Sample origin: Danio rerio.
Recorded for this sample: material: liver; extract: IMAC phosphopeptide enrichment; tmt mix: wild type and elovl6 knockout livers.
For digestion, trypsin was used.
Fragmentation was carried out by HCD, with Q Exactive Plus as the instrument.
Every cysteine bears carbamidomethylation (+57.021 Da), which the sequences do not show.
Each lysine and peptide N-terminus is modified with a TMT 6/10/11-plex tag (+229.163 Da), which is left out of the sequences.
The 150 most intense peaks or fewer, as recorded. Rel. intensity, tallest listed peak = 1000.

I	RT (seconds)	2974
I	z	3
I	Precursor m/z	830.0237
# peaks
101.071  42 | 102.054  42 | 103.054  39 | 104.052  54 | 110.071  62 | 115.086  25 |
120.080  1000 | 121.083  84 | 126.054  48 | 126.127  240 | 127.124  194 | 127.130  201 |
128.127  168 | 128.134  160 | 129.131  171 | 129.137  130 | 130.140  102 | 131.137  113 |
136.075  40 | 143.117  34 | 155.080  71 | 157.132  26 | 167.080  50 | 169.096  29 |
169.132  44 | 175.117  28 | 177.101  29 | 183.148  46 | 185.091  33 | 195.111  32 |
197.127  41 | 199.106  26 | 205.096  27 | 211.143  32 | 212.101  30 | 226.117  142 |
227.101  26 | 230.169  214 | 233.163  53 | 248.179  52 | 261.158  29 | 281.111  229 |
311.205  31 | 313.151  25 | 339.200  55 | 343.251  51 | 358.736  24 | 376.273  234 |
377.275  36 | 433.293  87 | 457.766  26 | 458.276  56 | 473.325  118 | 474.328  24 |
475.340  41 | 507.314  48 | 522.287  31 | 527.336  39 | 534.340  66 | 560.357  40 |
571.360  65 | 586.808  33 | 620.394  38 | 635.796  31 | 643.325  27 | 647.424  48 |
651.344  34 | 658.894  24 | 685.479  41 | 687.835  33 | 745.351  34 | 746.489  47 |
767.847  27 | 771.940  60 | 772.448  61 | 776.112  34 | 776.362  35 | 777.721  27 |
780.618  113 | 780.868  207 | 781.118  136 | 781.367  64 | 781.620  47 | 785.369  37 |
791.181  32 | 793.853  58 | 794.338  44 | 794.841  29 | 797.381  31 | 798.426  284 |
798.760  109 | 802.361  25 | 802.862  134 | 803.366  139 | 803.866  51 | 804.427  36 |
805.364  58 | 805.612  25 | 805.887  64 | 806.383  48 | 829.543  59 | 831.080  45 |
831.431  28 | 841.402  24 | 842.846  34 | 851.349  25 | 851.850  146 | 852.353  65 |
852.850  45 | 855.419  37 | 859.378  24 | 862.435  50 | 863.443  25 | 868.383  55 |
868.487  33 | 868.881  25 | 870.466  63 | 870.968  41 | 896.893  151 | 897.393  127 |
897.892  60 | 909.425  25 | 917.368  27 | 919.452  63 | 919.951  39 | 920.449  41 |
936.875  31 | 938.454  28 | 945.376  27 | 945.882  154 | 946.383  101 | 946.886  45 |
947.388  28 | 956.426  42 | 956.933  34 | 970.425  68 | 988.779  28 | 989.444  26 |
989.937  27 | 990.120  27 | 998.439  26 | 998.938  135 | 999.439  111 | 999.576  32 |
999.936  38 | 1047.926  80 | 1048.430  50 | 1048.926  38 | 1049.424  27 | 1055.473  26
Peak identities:
120.080: immonium F
126.127: reporter ion
281.111: y2
230.169: cleaved tag
127.130: reporter ion
127.124: reporter ion
129.131: reporter ion
128.127: reporter ion
128.134: reporter ion
945.882: b12++
896.893: b12-H3PO4++
851.850: b10++
803.366: b10-H3PO4++ isotope
998.938: b14-H3PO4++
802.862: b10-H3PO4++
129.137: reporter ion
897.393: b12-H3PO4++ isotope
131.137: reporter ion
999.439: b14-H3PO4++ isotope
130.140: reporter ion
946.383: b12++ isotope
121.083: immonium F isotope
1047.926: b14++
970.425: b13-H3PO4++
852.353: b10++ isotope
897.892: b12-H3PO4++ 2nd isotope
868.383: b11-H3PO4++
104.052: immonium M
803.866: b10-H3PO4++ 2nd isotope
1048.430: b14++ isotope
852.850: b10++ 2nd isotope
946.886: b12++ 2nd isotope
794.338: b9++
102.054: immonium E
1048.926: b14++ 2nd isotope
999.936: b14-H3PO4++ 2nd isotope
745.351: b9-H3PO4++
842.846: b10-H2O++
586.808: b6-H3PO4++
687.835: b8-H3PO4++
635.796: b6++
936.875: b12-H2O++
522.287: b5-H3PO4++
794.841: b9++ isotope
947.388: b12++ 3rd isotope
1049.424: b14++ 3rd isotope
917.368: b11++
457.766: b4-H3PO4++
1055.473: b15-H3PO4++
868.881: b11-H3PO4++ isotope
358.736: b2++
Proposed peptides:
* KEES[Phospho]EESDDDMGFGLFD, 0.99
Mods: phosphorylation on S4 | Molecular formula: C97[13C]8H157N20[15N]2O43PS | Calculated mass: 2487.0442 Da | Precursor error: +2.0 ppm | Intensity explained: 52% | Cleavages seen: 8 of 16 | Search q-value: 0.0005 | Order not shown by the fragments: K1-E2, E3-E6, S7-D9, F13-G14, F16-D17